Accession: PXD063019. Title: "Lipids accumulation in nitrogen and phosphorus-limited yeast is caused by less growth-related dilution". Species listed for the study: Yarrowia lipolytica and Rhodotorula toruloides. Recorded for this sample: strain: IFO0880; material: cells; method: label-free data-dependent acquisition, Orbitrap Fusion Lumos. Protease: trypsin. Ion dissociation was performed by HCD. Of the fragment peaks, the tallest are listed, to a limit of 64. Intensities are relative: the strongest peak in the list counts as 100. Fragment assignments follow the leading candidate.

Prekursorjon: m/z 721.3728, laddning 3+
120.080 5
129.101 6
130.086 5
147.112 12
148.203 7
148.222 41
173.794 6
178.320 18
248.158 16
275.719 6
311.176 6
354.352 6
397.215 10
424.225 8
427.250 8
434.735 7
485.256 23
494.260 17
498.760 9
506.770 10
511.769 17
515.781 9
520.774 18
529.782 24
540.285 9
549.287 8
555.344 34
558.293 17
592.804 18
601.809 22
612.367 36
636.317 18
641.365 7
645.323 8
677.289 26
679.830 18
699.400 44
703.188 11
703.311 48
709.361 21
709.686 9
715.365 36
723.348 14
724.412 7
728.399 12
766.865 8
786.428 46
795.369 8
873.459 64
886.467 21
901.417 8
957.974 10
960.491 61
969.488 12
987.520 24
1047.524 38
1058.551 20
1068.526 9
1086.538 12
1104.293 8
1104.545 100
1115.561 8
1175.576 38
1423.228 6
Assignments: {"147.11": "y1 +K", "248.16": "y2 +T", "555.34": "y5 +PPI", "612.37": "y6 +G", "699.40": "y7 +S", "786.43": "y8 +S", "873.46": "y9 +S", "960.49": "y10 +S", "1047.52": "y11 +S", "1104.55": "y12 +G", "1175.58": "y13 +A", "641.37": "b6", "728.40": "b7 +S", "886.47": "b9 +TG", "987.52": "b10 +T", "494.26": "b10²⁺", "1058.55": "b11 +A", "529.78": "b11²⁺", "1115.56": "b12 +G", "558.29": "b12²⁺", "601.81": "b13²⁺ +S", "645.32": "b14²⁺ +S", "901.42": "b20²⁺", "957.97": "b21²⁺ +I", "129.10": "y1-H2O", "130.09": "y1-NH3", "1086.54": "y12-H2O", "434.74": "b9-H2O²⁺", "485.26": "b10-H2O²⁺", "520.77": "b11-H2O²⁺", "549.29": "b12-H2O²⁺", "592.80": "b13-H2O²⁺", "636.32": "b14-H2O²⁺", "679.83": "b15-H2O²⁺", "723.35": "b16-H2O²⁺", "766.87": "b17-H2O²⁺", "795.37": "b18-H2O²⁺", "715.37": "precursor-H2O³⁺"}
Peptide call: RKPTSASTGTAGSSSSSGPPITK (prob. 99%)
Mods: none
Elemental formula: C88H152N28O35
Calculated monoisotopic mass: 2161.0975 Da
Share of listed intensity explained: 73%
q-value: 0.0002
Taxon: Rhodotorula toruloides
Neutral mass: 2161.097 Da
Order not shown by the fragments: R1-A6, T8-G9